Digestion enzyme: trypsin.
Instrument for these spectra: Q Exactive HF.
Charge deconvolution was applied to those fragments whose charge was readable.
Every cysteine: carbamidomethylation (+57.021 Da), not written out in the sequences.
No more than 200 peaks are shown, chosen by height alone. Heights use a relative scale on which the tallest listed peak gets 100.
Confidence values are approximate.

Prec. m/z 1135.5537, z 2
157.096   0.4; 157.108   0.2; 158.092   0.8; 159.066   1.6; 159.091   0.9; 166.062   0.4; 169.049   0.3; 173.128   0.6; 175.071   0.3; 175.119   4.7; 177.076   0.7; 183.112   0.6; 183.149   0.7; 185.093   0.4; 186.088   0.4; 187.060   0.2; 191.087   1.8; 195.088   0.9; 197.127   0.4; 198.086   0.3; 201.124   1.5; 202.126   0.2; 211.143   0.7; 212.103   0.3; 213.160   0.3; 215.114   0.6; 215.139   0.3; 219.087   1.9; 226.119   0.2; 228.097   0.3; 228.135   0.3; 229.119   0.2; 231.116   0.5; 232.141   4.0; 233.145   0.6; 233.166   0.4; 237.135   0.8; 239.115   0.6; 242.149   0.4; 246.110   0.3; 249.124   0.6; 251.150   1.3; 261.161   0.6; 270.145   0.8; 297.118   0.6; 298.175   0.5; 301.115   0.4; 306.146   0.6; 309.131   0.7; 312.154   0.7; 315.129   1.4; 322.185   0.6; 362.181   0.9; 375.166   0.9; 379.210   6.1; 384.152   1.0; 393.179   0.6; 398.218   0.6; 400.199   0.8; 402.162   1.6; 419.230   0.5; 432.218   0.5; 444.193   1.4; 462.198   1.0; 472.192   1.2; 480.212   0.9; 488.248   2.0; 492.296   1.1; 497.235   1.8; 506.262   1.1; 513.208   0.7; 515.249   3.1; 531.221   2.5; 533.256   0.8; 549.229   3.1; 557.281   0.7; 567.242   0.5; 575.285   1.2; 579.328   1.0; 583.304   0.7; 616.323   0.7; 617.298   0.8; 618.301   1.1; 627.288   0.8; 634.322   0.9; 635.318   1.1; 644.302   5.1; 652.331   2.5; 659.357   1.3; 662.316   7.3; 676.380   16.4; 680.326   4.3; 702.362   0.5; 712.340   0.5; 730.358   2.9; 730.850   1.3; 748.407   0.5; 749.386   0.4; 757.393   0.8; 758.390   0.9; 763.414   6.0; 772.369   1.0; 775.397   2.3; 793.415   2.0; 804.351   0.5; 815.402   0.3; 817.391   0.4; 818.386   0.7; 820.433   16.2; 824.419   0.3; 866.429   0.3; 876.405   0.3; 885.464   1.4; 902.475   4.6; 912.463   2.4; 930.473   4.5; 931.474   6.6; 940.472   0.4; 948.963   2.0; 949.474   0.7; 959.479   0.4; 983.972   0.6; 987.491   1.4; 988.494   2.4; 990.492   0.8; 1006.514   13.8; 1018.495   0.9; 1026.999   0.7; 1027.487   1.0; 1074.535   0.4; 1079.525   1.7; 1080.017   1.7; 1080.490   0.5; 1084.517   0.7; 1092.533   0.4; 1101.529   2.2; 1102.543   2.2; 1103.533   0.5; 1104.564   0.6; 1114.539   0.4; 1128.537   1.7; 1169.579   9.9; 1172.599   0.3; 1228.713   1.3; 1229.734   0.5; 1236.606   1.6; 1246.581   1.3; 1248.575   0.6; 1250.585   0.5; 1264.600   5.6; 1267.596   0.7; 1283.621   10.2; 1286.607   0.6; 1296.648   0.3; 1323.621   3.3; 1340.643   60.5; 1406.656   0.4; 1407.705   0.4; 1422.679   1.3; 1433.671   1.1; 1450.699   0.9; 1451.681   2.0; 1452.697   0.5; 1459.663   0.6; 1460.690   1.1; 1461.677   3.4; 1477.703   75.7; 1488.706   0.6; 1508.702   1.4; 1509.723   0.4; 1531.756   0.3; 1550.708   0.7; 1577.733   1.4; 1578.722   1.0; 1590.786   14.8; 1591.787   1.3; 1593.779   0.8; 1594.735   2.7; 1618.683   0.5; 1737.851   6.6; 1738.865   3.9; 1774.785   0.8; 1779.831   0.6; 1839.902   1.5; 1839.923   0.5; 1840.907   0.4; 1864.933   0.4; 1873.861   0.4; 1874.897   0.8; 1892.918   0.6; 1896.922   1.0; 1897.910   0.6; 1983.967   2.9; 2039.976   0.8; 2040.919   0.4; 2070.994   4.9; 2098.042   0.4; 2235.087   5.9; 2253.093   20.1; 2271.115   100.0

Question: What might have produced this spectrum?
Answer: LSSSGTFIHGNYWGSPSIFGR
Conf.: near certain, 99%

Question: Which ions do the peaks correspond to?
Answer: 157.108 = y1-H2O+; 158.092 = y1-NH3+; 159.091 = Imm-W; 173.128 = a2+; 175.071 = internal SS; 175.119 = y1+; 183.112 = b2-H2O+; 185.093 = internal SP; 195.088 = internal HG; 201.124 = b2+; 202.126 = b2+ 13C; 215.114 = y2-NH3+; 228.097 = internal SGT-H2O; 232.141 = y2+; 233.145 = y2+ 13C; 233.166 = internal FI-CO; 246.110 = internal SGT; 249.124 = internal TF; 251.150 = internal IH; 261.161 = internal FI; 270.145 = b3-H2O+; 298.175 = internal PSI; 306.146 = internal GTF; 309.131 = internal HGN; 362.181 = y3-NH3+; 379.210 = y3+; 393.179 = internal SGTF; 398.218 = internal FIH; 419.230 = internal GTFI; 472.192 = internal HGNY; 492.296 = y4+; 515.249 = b6-H2O+; 533.256 = b6+; 579.328 = y5+; 652.331 = a7+; 659.357 = y6-NH3+; 662.316 = b7-H2O+; 676.380 = y6+; 680.326 = b7+; 763.414 = y7+; 775.397 = b8-H2O+; 793.415 = b8+; 820.433 = y8+; 902.475 = a9+; 912.463 = b9-H2O+; 930.473 = b9+; 987.491 = b10+; 988.494 = y9-H2O+; 1006.514 = y9+; 1084.517 = b11-NH3+; 1101.529 = b11+; 1169.579 = y10+; 1236.606 = a12+; 1246.581 = b12-H2O+; 1264.600 = b12+; 1283.621 = y11+; 1323.621 = y12-NH3+; 1340.643 = y12+; 1477.703 = y13+; 1590.786 = y14+; 1591.787 = y14+ 13C; 1594.735 = b15+; 1737.851 = y15+; 1738.865 = y15+ 13C

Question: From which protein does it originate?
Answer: L,D-transpeptidase LppS (lppS6, A0ABY3Z6Q7), residues 331 to 351.

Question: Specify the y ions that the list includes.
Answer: y1, y2, y3, y4, y5, y6, y7, y8, y9, y10, y11, y12, y13, y14 and y15.

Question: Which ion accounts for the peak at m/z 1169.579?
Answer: mz=1169.579; ion=y10+; description=the last 10 residues (YWGSPSIFGR), charge 1+

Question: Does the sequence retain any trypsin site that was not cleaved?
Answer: Missed cleavages: none.